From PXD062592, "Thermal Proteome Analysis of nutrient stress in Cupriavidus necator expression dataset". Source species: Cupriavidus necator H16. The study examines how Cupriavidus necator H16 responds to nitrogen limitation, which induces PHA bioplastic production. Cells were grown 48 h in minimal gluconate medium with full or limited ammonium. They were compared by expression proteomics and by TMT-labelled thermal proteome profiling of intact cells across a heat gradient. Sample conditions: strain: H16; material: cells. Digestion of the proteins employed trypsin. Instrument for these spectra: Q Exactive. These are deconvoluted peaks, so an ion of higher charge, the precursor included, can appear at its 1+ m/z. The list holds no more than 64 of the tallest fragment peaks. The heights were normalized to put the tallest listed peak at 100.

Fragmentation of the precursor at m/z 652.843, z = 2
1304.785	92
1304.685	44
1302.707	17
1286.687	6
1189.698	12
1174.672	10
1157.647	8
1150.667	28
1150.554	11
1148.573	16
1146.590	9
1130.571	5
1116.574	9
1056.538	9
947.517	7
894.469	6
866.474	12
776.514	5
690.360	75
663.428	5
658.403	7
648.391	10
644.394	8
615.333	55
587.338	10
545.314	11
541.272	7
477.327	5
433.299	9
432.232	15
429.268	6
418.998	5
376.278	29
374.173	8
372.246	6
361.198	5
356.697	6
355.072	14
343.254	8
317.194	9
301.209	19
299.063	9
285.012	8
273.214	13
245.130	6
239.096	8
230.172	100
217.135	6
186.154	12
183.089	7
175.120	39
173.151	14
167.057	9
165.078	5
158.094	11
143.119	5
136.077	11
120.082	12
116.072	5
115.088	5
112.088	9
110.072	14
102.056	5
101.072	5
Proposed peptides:
1. (tmt)-AAGADPFEAAR	0.99
PTMs: a TMT 6/10/11-plex tag on the N-terminus | Monoisotopic mass: 1303.6724 Da | Explained intensity: 45% | Cleavages seen: 6 of 10 | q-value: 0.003 | From protein: 2-Keto-3-deoxygluconate kinase (kdgK, Q0K1X2) | Location: 264-274 | Organism: Cupriavidus necator | Measured neutral mass: 1303.671 Da | Peptide ends: one end was not made by the enzyme
Fragment ions: 102.056 is immonium E, 112.088 is immonium R-NH3, 120.082 is immonium F, 158.094 is y(1)-NH3, 175.120 is y(1), 230.172 is intact tag, 273.214 is a(1), 301.209 is b(1), 317.194 is y(3), 372.246 is b(2), 374.173 is internal PFE, 429.268 is b(3), 587.338 is a(5), 615.333 is b(5), 690.360 is y(6), 1130.571 is b(10), 1304.685 is precursor